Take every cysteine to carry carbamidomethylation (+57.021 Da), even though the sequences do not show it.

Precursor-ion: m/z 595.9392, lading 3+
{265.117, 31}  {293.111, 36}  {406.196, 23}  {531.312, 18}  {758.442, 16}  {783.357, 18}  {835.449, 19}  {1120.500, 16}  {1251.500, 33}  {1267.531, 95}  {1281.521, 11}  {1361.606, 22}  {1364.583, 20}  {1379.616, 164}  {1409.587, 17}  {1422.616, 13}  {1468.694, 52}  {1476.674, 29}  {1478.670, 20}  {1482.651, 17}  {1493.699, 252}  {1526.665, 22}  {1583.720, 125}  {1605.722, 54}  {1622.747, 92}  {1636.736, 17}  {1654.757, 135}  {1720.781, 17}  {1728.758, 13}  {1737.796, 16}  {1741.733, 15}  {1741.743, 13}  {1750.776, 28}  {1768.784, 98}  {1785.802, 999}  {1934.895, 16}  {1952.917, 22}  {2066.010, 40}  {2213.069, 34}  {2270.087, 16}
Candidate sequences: {"MADSAASLEQQLEQVK and a potassium ion in place of a proton (+37.956 Da), position not fixed by the fragments": "35%"}
Observed mass: 1784.796 Da
Peak annotations: 783.357: y14-H2O++ | 1468.694: y13 | 1583.720: y14 | 1636.736: y15-H2O | 1654.757: y15 | 1785.802: prec

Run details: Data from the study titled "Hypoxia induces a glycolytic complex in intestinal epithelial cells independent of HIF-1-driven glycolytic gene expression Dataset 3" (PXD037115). Species sampled: Homo sapiens. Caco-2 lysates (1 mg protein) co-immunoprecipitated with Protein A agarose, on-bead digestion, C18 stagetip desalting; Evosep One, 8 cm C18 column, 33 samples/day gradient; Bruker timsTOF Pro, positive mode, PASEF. Sample conditions: strain: Caco-2; material: cells. The protein sample was treated with trypsin for digestion. Processing: isotope clusters collapsed and converted to charge 1; other peaks left as measured.